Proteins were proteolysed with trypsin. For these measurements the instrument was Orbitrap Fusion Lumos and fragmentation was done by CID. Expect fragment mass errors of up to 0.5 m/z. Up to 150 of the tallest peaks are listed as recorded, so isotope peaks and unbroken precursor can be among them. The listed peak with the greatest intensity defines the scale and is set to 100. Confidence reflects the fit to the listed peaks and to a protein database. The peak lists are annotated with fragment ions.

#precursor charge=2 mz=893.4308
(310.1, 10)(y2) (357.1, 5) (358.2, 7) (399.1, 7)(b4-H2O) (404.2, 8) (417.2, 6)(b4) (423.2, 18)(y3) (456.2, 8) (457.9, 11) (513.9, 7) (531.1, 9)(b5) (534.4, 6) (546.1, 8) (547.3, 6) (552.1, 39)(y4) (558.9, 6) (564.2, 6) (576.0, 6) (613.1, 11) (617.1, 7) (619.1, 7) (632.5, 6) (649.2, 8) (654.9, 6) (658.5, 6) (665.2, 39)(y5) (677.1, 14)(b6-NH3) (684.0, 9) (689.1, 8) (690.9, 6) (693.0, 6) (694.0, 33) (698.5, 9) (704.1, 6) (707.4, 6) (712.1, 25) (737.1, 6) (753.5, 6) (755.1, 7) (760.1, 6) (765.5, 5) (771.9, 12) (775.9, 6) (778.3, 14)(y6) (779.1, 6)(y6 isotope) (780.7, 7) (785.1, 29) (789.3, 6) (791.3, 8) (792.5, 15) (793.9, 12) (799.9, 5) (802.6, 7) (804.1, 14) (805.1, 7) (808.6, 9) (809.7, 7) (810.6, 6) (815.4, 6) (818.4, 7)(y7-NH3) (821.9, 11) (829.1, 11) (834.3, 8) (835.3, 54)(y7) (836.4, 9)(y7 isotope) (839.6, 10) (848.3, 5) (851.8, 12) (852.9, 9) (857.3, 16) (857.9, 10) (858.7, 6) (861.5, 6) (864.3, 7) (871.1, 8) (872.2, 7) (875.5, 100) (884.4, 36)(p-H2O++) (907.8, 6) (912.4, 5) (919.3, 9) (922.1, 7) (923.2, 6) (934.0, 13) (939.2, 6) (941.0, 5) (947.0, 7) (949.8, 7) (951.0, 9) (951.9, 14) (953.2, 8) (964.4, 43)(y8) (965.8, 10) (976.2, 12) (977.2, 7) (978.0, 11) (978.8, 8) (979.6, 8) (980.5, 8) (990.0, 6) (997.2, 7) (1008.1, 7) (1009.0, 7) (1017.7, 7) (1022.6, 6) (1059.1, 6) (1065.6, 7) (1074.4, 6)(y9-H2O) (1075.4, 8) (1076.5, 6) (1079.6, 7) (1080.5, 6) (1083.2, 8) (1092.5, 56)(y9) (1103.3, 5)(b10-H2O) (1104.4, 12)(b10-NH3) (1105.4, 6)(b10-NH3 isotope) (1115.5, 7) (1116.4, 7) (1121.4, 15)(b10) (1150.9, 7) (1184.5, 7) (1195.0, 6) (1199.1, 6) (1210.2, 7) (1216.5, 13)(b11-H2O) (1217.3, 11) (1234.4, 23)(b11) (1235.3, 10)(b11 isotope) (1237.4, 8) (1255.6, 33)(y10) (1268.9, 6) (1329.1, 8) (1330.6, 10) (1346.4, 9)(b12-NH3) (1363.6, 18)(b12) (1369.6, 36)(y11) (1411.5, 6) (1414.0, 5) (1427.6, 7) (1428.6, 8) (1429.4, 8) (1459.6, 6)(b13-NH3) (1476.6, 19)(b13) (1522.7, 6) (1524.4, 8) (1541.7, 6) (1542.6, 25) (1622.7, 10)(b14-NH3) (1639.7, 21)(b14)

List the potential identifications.
DTAENYQEGLLELYK (prob. 0.99)

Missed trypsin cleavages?
None.

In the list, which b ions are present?
b4, b5, b10, b11, b12, b13 and b14.